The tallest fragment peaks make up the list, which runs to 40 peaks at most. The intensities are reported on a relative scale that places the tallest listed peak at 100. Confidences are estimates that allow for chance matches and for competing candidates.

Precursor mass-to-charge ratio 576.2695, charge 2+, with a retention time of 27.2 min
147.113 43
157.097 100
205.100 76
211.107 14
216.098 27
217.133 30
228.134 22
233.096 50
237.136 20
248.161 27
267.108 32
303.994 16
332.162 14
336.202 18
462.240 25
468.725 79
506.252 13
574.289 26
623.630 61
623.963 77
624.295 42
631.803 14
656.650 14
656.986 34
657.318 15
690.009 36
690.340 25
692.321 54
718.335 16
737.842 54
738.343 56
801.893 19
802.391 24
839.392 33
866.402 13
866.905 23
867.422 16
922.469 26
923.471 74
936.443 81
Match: TNPFGESGGGTK (confidence 0.99)
Modifications: none
Formula: C48H74N14O19
Error: -0.9 ppm
Explained intensity: 25%
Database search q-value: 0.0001
From protein: DCC-interacting protein 13-alpha (APPL1, A5PKI0)
Position in protein: 478-489
Taxon: Bos taurus
Precursor neutral mass: 1150.524 Da
Order taken from the database: T1-N2, G5-E6, S7-G10
Assigned peaks:
mz,ion
147.113,y1 +K
248.161,y2 +T
506.252,y6
692.321,y8 +GE
839.392,y9 +F
936.443,y10 +P
468.725,y10++
216.098,b2 +TN

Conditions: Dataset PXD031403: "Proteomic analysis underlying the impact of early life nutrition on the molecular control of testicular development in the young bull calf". The sample originates from Bos taurus. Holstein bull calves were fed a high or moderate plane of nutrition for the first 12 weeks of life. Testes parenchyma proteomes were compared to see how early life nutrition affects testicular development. Proteins were cut into peptides with trypsin. MS2 spectra: HCD, acquired on Q Exactive.